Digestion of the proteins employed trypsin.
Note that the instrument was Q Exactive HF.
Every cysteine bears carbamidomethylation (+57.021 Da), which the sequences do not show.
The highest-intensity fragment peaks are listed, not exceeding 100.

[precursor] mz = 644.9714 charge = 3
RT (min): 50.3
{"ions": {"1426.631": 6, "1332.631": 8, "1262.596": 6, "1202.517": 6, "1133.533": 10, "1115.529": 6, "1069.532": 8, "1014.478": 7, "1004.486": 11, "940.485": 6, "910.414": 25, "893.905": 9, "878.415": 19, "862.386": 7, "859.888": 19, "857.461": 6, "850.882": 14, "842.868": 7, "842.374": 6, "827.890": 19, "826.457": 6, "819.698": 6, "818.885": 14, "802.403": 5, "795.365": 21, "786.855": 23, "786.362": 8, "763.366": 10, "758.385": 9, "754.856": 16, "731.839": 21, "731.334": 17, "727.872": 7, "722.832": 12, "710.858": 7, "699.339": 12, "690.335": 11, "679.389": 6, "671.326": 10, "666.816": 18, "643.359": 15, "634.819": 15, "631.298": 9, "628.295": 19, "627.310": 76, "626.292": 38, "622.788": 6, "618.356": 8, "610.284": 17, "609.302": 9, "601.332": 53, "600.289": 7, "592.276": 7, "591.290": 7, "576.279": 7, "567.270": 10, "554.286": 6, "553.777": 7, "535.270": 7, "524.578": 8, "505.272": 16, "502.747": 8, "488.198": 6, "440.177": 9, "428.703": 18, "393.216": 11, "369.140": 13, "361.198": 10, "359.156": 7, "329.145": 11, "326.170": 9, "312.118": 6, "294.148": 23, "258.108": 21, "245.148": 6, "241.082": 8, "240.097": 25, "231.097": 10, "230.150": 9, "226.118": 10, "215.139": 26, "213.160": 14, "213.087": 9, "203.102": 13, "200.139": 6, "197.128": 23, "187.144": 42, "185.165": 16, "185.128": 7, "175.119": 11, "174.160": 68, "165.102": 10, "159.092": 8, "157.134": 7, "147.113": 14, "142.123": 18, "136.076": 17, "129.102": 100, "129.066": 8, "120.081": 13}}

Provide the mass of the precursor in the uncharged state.
First m/z − 1.00728, then × 3: 1931.892 Da.

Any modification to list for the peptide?
Yes - oxidation on M9 and oxidation on M15.

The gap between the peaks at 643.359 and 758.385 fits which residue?
The gap amounts to 115.026; the matching residue is aspartate (D) at residue mass 115.027.

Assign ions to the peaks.
147.113 [y1], 294.148 [y2], 393.216 [y3], 643.359 [y5], 758.385 [y6], 857.461 [y7], 1004.486 [y8], 502.747 [y8²⁺], 1133.533 [y9], 567.270 [y9²⁺], 631.298 [y10²⁺], 1332.631 [y11], 666.816 [y11²⁺], 731.334 [y12²⁺], 795.365 [y13²⁺], 859.888 [y14²⁺], 910.414 [y15²⁺], 215.139 [b2], 893.905 [b15²⁺], 129.102 [y1-H2O], 230.150 [y2-CH4SO], 940.485 [y8-CH4SO], 1069.532 [y9-CH4SO], 1115.529 [y9-H2O], 535.270 [y9-CH4SO²⁺], 622.788 [y10-NH3²⁺], 634.819 [y11-CH4SO²⁺], 699.339 [y12-CH4SO²⁺], 763.366 [y13-CH4SO²⁺], 786.362 [y13-H2O²⁺], 786.855 [y13-NH3²⁺], 827.890 [y14-CH4SO²⁺], 850.882 [y14-H2O²⁺], 878.415 [y15-CH4SO²⁺], 197.128 [b2-H2O], 326.170 [b3-H2O], 187.144 [a2], 329.145 [QEA internal], 359.156 [TEQ internal], 488.198 [TEQE internal], 731.839 [y12²⁺ isotope]

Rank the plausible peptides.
{"ITEQEAQEM[Oxidation]VDHLVM[Oxidation]K": "99%"}

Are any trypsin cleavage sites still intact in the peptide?
Missed sites: 0.

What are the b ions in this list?
b2 and b15.

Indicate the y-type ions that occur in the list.
y1, y2, y3, y5, y6, y7, y8, y9, y10, y11, y12, y13, y14 and y15.

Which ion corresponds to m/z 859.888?
The ion y14²⁺ gives the peak at m/z 859.888; it corresponds to the last 14 residues (EQEAQEMVDHLVMK), charge 2+.